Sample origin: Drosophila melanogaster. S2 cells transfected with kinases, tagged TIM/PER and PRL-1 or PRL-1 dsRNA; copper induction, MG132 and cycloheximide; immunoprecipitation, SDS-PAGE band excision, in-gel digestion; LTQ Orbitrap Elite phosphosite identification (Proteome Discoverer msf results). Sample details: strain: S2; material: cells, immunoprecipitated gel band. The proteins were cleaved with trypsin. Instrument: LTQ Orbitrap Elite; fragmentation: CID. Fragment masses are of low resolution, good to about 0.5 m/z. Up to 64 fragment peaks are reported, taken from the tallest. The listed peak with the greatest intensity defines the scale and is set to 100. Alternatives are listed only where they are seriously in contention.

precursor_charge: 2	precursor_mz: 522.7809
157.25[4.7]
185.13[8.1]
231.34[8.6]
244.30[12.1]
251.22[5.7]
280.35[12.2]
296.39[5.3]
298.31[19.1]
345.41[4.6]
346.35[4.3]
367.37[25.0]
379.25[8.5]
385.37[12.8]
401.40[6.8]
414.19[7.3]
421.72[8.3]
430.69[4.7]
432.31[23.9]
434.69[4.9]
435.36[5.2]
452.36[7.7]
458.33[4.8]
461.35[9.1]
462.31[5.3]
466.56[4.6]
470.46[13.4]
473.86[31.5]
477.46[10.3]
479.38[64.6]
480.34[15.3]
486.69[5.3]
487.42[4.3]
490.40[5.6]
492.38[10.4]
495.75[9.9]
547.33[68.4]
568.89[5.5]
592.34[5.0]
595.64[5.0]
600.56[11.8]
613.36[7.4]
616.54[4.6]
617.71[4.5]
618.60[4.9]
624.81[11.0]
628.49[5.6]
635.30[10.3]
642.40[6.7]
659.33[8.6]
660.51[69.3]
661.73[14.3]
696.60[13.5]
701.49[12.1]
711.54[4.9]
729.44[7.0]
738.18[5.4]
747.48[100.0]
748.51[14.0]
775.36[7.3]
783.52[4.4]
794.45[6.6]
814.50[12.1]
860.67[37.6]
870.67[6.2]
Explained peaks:
244.30: y2 +PK
345.41: y3 +T
432.31: y4 +S
547.33: y5 +N(+0.98)
660.51: y6 +I
747.48: y7 +S
860.67: y8 +L
479.38: y9 2+ +P
185.13: b2 +SP
298.31: b3 +L
385.37: b4 +S
613.36: b6 +IN(+0.98)
642.40: y6-H2O
729.44: y7-H2O
280.35: b3-H2O
367.37: b4-H2O
783.52: b8-H2O
157.25: a2
470.46: a5 or y9-H2O 2+
748.51: y7 isotope
Peptide candidates:
1. SPLSIN(+0.98)STPK | confident, 99%
Mods: deamidation on N6
Formula: C45H77N11O17
Matched intensity: 59%
Cleavages seen: 8 of 9
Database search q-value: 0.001
Protein match: Protein Gawky (gw, Q8SY33)
Protein's organism: Drosophila melanogaster
Order taken from the database: P9-K10